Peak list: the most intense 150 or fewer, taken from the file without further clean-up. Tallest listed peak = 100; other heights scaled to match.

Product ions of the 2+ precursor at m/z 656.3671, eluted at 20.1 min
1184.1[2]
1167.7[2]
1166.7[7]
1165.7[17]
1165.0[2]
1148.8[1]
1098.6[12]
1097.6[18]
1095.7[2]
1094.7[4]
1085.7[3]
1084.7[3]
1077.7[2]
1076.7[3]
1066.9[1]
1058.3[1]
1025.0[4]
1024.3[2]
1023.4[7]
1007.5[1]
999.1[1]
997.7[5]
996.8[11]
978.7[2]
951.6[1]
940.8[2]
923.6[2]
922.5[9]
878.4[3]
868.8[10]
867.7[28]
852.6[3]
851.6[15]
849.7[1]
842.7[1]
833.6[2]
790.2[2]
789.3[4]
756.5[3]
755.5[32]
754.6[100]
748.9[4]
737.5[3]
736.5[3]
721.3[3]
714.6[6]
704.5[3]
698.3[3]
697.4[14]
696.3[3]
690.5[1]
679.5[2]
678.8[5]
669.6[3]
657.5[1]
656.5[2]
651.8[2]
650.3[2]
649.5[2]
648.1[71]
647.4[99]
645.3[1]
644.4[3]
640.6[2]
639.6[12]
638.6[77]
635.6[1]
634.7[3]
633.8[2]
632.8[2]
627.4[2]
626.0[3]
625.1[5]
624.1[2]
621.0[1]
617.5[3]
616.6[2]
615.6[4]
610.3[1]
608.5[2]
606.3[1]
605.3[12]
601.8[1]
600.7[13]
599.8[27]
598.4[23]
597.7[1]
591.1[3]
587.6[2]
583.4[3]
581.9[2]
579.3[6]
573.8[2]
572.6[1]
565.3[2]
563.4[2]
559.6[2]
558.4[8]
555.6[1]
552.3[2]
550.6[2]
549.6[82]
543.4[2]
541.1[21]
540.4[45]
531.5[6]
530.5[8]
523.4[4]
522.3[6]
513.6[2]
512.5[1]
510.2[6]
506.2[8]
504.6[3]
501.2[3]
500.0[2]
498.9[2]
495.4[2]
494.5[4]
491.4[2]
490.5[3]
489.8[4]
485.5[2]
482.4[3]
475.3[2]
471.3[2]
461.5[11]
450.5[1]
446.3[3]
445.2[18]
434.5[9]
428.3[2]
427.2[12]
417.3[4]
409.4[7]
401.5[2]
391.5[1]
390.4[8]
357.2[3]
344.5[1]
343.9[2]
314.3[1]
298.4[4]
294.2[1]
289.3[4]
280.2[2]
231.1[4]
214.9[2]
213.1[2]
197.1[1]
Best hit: ITTEIGVHATAAK
Probability: 99%
Could also be: n/a
PTMs: none
Calculated mass: 1310.7194 Da
Precursor error: +0.2 ppm
Intensity explained: 59%
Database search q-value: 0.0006
Order not shown by the fragments: none
Fragment matches: 289.3 y3, 298.4 b3-H2O, 390.4 y4, 391.5 y4 13C, 417.3 a4, 427.2 b4-H2O, 428.3 b4-H2O 13C, 434.5 y9++, 445.2 b4, 446.3 b4 13C, 461.5 y5, 530.5 a5, 540.4 b5-H2O, 549.6 y11++, 558.4 b5, 559.6 b5 13C, 598.4 y6, 599.8 y12++, 647.4 precursor-H2O++, 697.4 y7, 698.3 y7 13C, 714.6 b7, 736.5 y8-H2O, 754.6 y8, 755.5 y8 13C, 851.6 b8, 852.6 b8 13C, 867.7 y9, 868.8 y9 13C, 922.5 b9, 923.6 b9 13C, 996.8 y10, 997.7 y10 13C, 1076.7 b11-H2O, 1077.7 b11-H2O 13C, 1094.7 b11, 1095.7 b11 13C, 1097.6 y11, 1098.6 y11 13C, 1165.7 b12, 1166.7 b12 13C

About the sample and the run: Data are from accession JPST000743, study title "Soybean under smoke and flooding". The sample: organism: Glycine max. Enzyme used for proteolysis: trypsin. Tandem mass spectra were obtained on LTQ Orbitrap. Fragment m/z values are accurate only to about 0.5.